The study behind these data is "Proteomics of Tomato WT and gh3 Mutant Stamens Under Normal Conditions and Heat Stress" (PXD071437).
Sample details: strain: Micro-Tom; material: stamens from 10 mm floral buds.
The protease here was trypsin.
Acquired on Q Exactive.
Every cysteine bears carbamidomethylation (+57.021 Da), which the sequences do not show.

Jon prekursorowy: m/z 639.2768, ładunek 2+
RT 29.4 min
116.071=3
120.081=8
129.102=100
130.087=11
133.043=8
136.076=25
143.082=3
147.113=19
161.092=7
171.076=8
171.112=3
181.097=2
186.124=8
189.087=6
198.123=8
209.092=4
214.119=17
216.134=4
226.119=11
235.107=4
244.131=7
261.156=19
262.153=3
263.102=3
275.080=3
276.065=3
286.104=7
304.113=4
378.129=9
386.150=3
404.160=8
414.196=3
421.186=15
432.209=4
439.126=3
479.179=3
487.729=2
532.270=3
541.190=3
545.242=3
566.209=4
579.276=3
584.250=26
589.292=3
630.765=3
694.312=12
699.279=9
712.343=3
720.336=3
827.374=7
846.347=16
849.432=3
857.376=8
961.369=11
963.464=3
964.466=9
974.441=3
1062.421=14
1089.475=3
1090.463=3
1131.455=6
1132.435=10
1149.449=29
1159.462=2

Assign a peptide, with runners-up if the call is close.
  STDFDYCNKK, probability 0.98

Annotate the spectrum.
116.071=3 [?]
120.081=8 [immonium F]
129.102=100 [y1-18]
130.087=11 [y1-17]
133.043=8 [immonium C(cam)]
136.076=25 [immonium Y]
143.082=3 [?]
147.113=19 [y1]
161.092=7 [a2]
171.076=8 [b2-18]
171.112=3 [?]
181.097=2 [?]
186.124=8 [?]
189.087=6 [b2]
198.123=8 [?]
209.092=4 [?]
214.119=17 [?]
216.134=4 [?]
226.119=11 [?]
235.107=4 [?]
244.131=7 [?]
261.156=19 [?]
262.153=3 [?]
263.102=3 [?]
275.080=3 [?]
276.065=3 [?]
286.104=7 [b3-18]
304.113=4 [b3]
378.129=9 [internal DFD]
386.150=3 [?]
404.160=8 [?]
414.196=3 [y6^2]
421.186=15 [?]
432.209=4 [?]
439.126=3 [internal DYC]
479.179=3 [internal TDFD]
487.729=2 [y7^2]
532.270=3 [?]
541.190=3 [internal DFDY]
545.242=3 [y8^2]
566.209=4 [b5]
579.276=3 [?]
584.250=26 [?]
589.292=3 [?]
630.765=3 [precursor-17^2]
694.312=12 [?]
699.279=9 [?]
712.343=3 [y5]
720.336=3 [?]
827.374=7 [y6]
846.347=16 [?]
849.432=3 [?]
857.376=8 [?]
961.369=11 [?]
963.464=3 [?]
964.466=9 [?]
974.441=3 [y7]
1062.421=14 [?]
1089.475=3 [y8]
1090.463=3 [?]
1131.455=6 [b9]
1132.435=10 [?]
1149.449=29 [?]
1159.462=2 [?]

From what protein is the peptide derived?
MD-2-related lipid-recognition domain-containing protein (LOC101249001, A0A3Q7E8A8), residues 27 to 36.

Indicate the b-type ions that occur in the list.
b2, b3, b5 and b9.

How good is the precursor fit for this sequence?
Expected m/z 639.2770; deviation -0.3 ppm.